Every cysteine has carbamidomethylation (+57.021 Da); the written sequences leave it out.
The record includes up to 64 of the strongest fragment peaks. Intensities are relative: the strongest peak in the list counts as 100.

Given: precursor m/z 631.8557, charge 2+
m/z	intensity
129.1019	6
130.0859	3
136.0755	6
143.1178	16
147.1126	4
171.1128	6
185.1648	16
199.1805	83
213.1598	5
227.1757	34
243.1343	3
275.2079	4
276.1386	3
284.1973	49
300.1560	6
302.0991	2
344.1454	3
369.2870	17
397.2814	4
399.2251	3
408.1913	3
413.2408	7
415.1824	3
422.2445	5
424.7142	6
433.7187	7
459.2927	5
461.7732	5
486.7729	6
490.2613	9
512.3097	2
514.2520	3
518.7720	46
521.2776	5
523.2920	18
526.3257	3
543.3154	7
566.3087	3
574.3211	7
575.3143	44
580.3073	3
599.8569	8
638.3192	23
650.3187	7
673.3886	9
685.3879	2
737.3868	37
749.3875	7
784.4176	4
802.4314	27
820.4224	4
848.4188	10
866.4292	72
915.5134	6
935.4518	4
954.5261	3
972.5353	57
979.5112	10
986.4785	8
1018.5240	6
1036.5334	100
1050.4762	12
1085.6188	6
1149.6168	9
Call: ILGIEVDTM[+15.9949]KK
Confidence in the match: 0.99
Lower-ranked matches: none close
Mods: oxidation on M9; Chemical formula: C55H99N13O18S; Monoisotopic mass: 1261.6952 Da; Error: +1.3 ppm; Intensity explained: 88%; Cleavages seen: 10 of 10; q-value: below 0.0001; Protein: ADP,ATP carrier protein (KIW84_077087, A0A9D4W1I7); Protein positions: 99-109; Precursor neutral mass: 1261.697 Da; Residues the ladder does not order: none
What each peak is: 147.1126: y1 | 275.2079: y2 | 422.2445: y3 | 523.2920: y4 | 638.3192: y5 | 737.3868: y6 | 866.4292: y7 | 433.7187: y7++ | 979.5112: y8 | 490.2613: y8++ | 1036.5334: y9 | 518.7720: y9++ | 1149.6168: y10 | 575.3143: y10++ | 227.1757: b2 | 284.1973: b3 | 397.2814: b4 | 526.3257: b5 | 129.1019: y1-H2O | 130.0859: y1-NH3 | 459.2927: y4-CH4SO | 574.3211: y5-CH4SO | 673.3886: y6-CH4SO | 802.4314: y7-CH4SO | 848.4188: y7-H2O | 424.7142: y7-H2O++ | 915.5134: y8-CH4SO | 972.5353: y9-CH4SO | 1018.5240: y9-H2O | 486.7729: y9-CH4SO++ | 1085.6188: y10-CH4SO | 543.3154: y10-CH4SO++ | 566.3087: y10-H2O++ | 199.1805: a2 | 369.2870: a4 | 599.8569: prec-CH4SO++ | 143.1178: LG-CO internal | 171.1128: LG internal | 243.1343: IE internal | 276.1386: M[+15.9949]K internal | 300.1560: GIE internal | 344.1454: EVD internal | 399.2251: GIEV internal | 413.2408: LGIE internal
Probably co-isolated: VLDDAVELM[+15.9949]NK, 2+, precursor 631.82. Ions: 213.1598: b2 | 408.1913: y3 | 514.2520: b5 | 521.2776: y4 | 650.3187: y5 | 749.3875: y6 | 820.4224: y7 | 935.4518: y8 | 1050.4762: y9

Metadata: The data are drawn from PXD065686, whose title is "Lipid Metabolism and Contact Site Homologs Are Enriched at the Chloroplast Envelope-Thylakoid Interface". The sample comes from Lathyrus oleraceus. Sample conditions: material: chloroplast membrane fraction; extract: sucrose gradient membrane fraction, in-gel tryptic digest. Cleavage enzyme: trypsin. Instrument: Orbitrap Eclipse.